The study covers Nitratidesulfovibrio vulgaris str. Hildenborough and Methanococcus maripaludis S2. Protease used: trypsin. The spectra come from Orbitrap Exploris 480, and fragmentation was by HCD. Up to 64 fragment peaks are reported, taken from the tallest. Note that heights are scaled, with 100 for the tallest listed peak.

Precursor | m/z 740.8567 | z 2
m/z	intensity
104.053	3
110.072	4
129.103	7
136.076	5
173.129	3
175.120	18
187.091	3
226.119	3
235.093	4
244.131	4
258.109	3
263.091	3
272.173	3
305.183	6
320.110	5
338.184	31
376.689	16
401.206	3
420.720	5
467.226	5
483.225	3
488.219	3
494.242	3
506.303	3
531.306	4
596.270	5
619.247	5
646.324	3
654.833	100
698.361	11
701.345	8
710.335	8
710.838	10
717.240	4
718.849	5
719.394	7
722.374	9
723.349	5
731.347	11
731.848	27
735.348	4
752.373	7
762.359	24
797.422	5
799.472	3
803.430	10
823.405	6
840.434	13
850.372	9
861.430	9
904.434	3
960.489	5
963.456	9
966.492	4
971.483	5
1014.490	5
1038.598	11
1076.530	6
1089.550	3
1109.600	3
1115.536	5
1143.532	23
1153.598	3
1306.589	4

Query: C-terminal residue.
R, that is, arginine.

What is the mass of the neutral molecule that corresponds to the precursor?
1479.699 Da; that is (m/z − 1.00728) times 2.

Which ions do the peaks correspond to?
y1 +R 175.120
y2 +Y 338.184
y3 +E 467.226
y4 +E 596.270
y5 +R 752.373
y11^2 654.833
b10 1014.490
b11 +E 1143.532
b12 +Y 1306.589
y5-NH3 735.348
y6-NH3 850.372
y7-NH3 963.456
y11-NH3^2 646.324
b6-H2O 483.225
a11 1115.536
prec-H2O^2 731.848
immonium Y 136.076

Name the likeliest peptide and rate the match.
{"GDGGTLLDREEYR": "secure"}

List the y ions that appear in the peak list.
y1, y2, y3, y4, y5 and y11.

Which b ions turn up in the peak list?
b10, b11 and b12.

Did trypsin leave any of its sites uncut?
1 missed, following R9.